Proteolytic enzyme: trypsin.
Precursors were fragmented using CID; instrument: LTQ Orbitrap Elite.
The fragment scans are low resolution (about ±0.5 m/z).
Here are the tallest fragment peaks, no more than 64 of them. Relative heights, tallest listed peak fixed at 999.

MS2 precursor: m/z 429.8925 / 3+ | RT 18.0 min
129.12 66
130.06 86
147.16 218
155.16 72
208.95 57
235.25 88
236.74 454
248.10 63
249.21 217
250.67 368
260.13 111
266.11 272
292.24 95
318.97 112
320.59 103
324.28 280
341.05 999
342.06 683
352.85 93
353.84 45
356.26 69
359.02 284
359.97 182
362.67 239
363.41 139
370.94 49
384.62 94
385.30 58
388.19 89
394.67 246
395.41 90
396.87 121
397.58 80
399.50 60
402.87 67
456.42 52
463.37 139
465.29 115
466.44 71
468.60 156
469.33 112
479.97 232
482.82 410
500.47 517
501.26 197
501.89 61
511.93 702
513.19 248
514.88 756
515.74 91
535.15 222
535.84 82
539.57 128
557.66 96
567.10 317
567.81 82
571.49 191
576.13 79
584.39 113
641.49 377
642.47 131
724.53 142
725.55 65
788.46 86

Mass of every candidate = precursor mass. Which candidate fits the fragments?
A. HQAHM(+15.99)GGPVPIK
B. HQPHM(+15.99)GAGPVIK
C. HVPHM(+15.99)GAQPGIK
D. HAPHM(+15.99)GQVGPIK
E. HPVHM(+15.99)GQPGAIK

It's B: HQPHM(+15.99)GAGPVIK.

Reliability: high
Annotation:
514.88,b10^2+
511.93,y10^2+
500.47,b4
641.49,y7
250.67,b4^2+
324.28,b5^2+
266.11,b2
513.19,y5
394.67,y8^2+
147.16,y1
249.21,b2-NH3
571.49,b11^2+
463.37,y9^2+
642.47,y7 13C
465.29,b9^2+
584.39,y6
260.13,y2
352.85,b6^2+
388.19,b7^2+
130.06,y1-NH3
788.46,y8
576.13,y11^2+
129.12,y1-H2O
248.10,b2-H2O
456.42,y4